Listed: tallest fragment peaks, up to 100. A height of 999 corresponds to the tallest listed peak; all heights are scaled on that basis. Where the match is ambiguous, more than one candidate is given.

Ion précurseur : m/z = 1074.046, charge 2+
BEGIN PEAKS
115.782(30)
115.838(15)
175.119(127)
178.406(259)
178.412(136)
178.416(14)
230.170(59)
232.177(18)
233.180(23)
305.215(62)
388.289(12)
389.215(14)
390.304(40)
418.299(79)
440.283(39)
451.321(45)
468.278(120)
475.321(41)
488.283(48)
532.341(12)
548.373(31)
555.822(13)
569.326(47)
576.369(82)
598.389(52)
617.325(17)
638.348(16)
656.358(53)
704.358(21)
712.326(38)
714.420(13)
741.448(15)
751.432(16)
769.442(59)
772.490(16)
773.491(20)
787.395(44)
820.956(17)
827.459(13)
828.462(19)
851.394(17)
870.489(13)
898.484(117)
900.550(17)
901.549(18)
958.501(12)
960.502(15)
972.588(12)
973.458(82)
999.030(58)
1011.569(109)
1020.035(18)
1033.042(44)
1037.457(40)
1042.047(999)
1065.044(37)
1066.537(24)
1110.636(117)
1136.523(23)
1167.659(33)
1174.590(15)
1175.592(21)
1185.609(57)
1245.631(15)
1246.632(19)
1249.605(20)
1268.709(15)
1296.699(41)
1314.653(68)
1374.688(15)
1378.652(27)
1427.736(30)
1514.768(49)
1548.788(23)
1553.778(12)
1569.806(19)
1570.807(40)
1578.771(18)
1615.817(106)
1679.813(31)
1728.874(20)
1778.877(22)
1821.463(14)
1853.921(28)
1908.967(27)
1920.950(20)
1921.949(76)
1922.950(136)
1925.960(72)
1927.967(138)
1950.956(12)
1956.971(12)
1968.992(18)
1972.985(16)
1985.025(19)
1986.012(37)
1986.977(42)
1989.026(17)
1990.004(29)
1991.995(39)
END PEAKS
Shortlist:
  [+304.2071]-YTSIELVGEM[+15.9949]SEVVDR (confidence 0.99)
Modified residues: a TMTpro tag on the N-terminus and oxidation on M10
Calculated mass: 2146.0788 Da
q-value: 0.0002
Measured neutral mass: 2146.077 Da
Annotated peaks:
mz,ion
175.119,y1+
389.215,y3+
488.283,y4+
617.325,y5+
704.358,y6+
851.394,y7+
1037.457,y9+
1136.523,y10+
1249.605,y11+
1378.652,y12+
1578.771,y14+
1679.813,y15+
468.278,b1+
569.326,b2+
656.358,b3+
769.442,b4+
898.484,b5+
1011.569,b6+
1110.636,b7+
1167.659,b8+
1296.699,b9+
1972.985,b15+
787.395,y7-CH4SO+
973.458,y9-CH4SO+
1185.609,y11-CH4SO+
1314.653,y12-CH4SO+
1427.736,y13-CH4SO+
1514.768,y14-CH4SO+
1615.817,y15-CH4SO+
638.348,b3-H2O+
751.432,b4-H2O+
1908.967,b15-CH4SO+
440.283,a1+
741.448,a4+
870.489,a5+
1268.709,a9+
1042.047,p-CH4SO++
1065.044,p-H2O++
305.215,whole tag

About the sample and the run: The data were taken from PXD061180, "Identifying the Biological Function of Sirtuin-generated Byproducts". The specimen is from Homo sapiens. Recorded for this sample: strain: HCT116; material: cell lysate; extract: soluble fraction after 48-58 °C heat gradient; multiplexed treatments: water control, O-acetyl-ADP-ribose, ADP-ribose, nicotinamide, NAD, AMP (1 mM each). The digestion used trypsin. The fragmentation method was HCD, and the measurements were made on Orbitrap Fusion Lumos.